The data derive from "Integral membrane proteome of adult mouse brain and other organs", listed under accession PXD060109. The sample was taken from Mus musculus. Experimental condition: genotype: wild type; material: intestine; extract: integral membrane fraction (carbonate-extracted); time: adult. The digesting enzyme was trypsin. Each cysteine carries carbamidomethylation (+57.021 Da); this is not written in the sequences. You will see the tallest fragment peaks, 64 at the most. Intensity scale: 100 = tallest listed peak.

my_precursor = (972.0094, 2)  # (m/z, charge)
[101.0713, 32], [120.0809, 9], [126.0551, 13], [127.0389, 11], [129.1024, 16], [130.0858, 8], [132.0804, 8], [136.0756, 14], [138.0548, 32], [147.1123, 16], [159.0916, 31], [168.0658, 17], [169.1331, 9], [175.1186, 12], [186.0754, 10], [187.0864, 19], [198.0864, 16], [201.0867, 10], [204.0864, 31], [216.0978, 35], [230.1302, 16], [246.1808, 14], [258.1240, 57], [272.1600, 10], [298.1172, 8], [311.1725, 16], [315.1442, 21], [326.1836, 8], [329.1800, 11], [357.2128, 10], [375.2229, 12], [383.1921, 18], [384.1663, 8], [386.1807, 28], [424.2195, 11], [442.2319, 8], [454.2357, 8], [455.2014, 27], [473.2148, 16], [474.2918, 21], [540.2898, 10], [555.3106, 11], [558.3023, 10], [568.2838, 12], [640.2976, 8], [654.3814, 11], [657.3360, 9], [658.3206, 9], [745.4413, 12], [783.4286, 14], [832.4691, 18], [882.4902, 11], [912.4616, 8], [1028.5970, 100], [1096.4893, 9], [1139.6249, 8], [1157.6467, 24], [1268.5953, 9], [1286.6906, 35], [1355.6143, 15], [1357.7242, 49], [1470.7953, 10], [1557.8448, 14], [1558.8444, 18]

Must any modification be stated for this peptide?
Nope.

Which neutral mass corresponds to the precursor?
1942.004 Da, found by subtracting 1.00728 from the m/z and multiplying the difference by 2.

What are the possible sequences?
AWQSLAEEPVSGTIVEVK
Confidence: 99%

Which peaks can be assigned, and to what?
1028.5970 → y10
258.1240 → b2
1357.7242 → y13
1286.6906 → y12
216.0978 → int. QS
101.0713 → Q immonium
159.0916 → W immonium
386.1807 → b3
455.2014 → b4-H2O
1157.6467 → y11
474.2918 → y4
315.1442 → int. WQ
832.4691 → y8
1558.8444 → y15+i
198.0864 → int. QS-H2O
473.2148 → b4
311.1725 → int. QSL-H2O
129.1024 → y1-H2O
230.1302 → a2
147.1123 → y1
1557.8448 → y15
246.1808 → y2
745.4413 → y7
568.2838 → b5-H2O
375.2229 → y3
329.1800 → int. QSL
555.3106 → int. PVSGTI
201.0867 → int. AE
357.2128 → y3-H2O
272.1600 → int. SLA
1470.7953 → y14
657.3360 → b6
442.2319 → int. PVSGT
130.0858 → y1-NH3
1139.6249 → y11-H2O
640.2976 → b6-NH3